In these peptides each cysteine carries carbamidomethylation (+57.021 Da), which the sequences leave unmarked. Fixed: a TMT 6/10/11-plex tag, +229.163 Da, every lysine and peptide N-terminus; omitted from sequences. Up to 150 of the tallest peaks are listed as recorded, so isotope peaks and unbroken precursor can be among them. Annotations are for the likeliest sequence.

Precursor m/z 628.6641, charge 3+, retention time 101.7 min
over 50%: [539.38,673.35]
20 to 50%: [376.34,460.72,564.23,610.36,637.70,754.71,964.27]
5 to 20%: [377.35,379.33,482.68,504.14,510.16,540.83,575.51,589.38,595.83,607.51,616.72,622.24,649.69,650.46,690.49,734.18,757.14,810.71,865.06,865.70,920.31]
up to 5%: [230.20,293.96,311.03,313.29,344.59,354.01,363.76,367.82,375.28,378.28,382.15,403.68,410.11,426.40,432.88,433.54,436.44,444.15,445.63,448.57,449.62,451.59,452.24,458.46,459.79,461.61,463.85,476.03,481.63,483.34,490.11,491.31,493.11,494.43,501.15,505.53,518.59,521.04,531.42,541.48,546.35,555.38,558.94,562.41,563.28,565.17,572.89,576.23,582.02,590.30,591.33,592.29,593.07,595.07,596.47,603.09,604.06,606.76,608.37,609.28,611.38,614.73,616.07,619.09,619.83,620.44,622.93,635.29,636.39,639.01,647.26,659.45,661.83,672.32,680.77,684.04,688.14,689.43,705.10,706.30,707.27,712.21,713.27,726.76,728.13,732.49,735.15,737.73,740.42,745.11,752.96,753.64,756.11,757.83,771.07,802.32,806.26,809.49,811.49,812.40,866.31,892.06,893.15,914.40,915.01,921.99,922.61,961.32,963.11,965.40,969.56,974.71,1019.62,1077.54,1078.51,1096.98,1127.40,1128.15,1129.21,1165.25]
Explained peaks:
* 376.34 = y1 +K
* 539.38 = y2 +Y
* 610.36 = y3 +A
* 920.31 = y5 +YM[+15.9949]
* 460.72 = y5 2+
* 510.16 = y6 2+ +V
* 734.18 = b5
* 964.27 = b7 +MV
* 482.68 = b7 2+
* 1127.40 = b8 +Y
* 564.23 = b8 2+
* 637.70 = b9 2+ +M[+15.9949]
* 673.35 = b10 2+ +A
* 754.71 = b11 2+ +Y
* 377.35 = y1 isotope
* 611.38 = y3 isotope
* 735.15 = b5 isotope
* 965.40 = b7 isotope
Best match: GVNSFMVYM[+15.9949]AYK
Certainty: confident, 99%
Close rivals: none close
PTMs: oxidation on M9 | Chemical formula: C81[13C]8H136N16[15N]2O22S2 | Calculated monoisotopic mass: 1882.9727 Da | Explained intensity: 57% | Backbone bonds with an ion: 7 of 11 | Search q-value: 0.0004 | Source protein: Dihydropyrimidinase-related protein 3 (Dpysl3, Q62188) | Precursor neutral mass: 1882.970 Da

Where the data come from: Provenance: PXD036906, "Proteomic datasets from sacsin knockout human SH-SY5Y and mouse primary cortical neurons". Sample from Mus musculus. The sample was digested using trypsin. The fragments were produced by CID. Expect fragment mass errors of up to 0.5 m/z.